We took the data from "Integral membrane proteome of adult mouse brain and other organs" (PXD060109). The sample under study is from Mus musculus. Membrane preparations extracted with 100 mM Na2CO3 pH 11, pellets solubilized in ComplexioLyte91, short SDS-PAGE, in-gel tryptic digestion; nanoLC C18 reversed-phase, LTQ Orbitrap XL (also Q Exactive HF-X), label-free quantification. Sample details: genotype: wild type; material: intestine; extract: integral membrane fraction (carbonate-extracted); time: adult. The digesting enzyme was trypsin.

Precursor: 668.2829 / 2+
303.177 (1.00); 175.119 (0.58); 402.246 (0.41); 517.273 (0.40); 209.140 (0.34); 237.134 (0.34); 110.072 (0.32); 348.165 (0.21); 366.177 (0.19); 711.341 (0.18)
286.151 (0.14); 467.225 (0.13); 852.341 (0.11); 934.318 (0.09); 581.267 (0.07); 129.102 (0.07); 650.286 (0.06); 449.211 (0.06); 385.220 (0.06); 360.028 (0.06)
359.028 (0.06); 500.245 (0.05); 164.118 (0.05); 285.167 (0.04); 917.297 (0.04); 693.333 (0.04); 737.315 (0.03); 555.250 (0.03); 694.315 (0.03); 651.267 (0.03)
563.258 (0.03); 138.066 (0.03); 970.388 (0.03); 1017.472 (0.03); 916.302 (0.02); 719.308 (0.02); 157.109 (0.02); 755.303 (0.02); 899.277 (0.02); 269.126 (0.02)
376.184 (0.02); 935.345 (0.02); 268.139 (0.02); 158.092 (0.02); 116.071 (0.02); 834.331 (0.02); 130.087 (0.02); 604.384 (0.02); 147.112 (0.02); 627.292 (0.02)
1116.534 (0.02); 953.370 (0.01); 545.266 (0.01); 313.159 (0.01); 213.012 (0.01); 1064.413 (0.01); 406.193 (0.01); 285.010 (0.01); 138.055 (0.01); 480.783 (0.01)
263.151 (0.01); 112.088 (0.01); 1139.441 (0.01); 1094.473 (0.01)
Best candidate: HVETNSC[Trioxidation]DVQR (very likely, 90%)
Modified residues: trioxidation on C7; Mass error: -0.6 ppm; Explained intensity: 81%; Protein: Villin-1 (Vil1, Q62468); Protein positions: 128-138; Order taken from the database: H1-V2, S6-C7
Peak assignments:
303.18 y2
175.12 y1
402.25 y3
517.27 y4
209.14 a2
237.13 b2
110.07 immonium H
348.17 b3-H2O
366.18 b3
286.15 y2-NH3
467.23 b4
934.32 b8
581.27 b5
650.29 b6-H2O
449.21 b4-H2O
385.22 y3-NH3
500.25 y4-NH3
285.17 y2-H2O
917.30 b8-NH3
651.27 b6-NH3
563.26 b5-H2O
970.39 y8
916.30 b8-H2O
157.11 y1-H2O
755.30 y6
158.09 y1-NH3
953.37 y8-NH3
112.09 immonium R-NH3